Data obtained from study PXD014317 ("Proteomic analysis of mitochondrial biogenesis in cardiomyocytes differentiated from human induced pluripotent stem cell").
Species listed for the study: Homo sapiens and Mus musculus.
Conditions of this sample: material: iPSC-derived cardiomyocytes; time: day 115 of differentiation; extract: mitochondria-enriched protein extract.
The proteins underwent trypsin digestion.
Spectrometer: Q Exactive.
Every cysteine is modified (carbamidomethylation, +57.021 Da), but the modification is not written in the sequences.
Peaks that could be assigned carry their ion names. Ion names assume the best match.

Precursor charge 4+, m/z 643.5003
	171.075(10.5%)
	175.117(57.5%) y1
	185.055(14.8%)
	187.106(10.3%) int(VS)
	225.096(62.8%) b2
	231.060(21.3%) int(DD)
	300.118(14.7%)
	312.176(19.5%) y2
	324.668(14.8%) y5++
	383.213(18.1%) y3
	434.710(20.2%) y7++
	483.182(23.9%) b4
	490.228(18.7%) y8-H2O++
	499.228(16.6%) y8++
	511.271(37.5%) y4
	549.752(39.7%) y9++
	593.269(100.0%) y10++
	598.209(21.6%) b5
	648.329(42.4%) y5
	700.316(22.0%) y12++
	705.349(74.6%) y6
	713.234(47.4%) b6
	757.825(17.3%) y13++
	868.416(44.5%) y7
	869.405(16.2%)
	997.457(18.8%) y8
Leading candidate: SHEEDDNDDDDVSTEYGHQAHR - 0.99
Modified residues: none
Theoretical neutral mass: 2569.9814 Da
Error: -3.6 ppm
Bonds covered: 16 of 21
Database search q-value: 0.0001
Protein: Sarcoplasmic reticulum histidine-rich calcium-binding protein (HRC, P23327)
Protein positions: 299-320
Order taken from the database: S1-H2, N7-D9, D11-V12